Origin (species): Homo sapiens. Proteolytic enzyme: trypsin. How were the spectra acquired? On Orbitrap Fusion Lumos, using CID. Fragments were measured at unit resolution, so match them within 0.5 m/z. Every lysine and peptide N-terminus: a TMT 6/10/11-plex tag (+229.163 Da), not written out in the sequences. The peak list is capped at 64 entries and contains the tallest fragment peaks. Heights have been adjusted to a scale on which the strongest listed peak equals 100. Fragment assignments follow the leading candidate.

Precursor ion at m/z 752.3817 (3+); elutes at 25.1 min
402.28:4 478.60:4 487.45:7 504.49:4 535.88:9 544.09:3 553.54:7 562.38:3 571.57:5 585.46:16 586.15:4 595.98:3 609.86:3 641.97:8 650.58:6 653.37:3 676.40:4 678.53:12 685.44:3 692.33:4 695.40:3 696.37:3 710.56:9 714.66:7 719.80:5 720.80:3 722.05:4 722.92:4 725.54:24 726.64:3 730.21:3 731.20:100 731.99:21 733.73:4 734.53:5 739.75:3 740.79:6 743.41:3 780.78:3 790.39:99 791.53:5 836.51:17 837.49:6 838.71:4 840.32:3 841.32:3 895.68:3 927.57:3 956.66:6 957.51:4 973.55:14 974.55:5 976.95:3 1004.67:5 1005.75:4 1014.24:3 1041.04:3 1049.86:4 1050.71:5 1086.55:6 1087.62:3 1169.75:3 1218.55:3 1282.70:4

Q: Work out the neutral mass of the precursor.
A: It comes to 2254.123 Da, via (m/z − 1.00728) × 3.

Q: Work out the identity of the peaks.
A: 402.28 is y4 | 678.53 is y6 +FE | 836.51 is y8 +SA | 973.55 is y9 +H | 487.45 is y9²⁺ | 1086.55 is y10 +L | 544.09 is y10²⁺ | 650.58 is y12²⁺ +NV | 535.88 is b7²⁺ | 1169.75 is b8 +V | 585.46 is b8²⁺ | 1282.70 is b9 +L | 641.97 is b9²⁺ | 710.56 is b10²⁺ +H | 927.57 is b14²⁺ | 1041.04 is b17²⁺ +VGA | 562.38 is b3-H2O | 837.49 is y8 13C | 974.55 is y9 13C | 1087.62 is y10 13C

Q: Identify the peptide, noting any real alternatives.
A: NVHM[Oxidation]NDNVLHSAFEVGAR
Conf.: high, 99%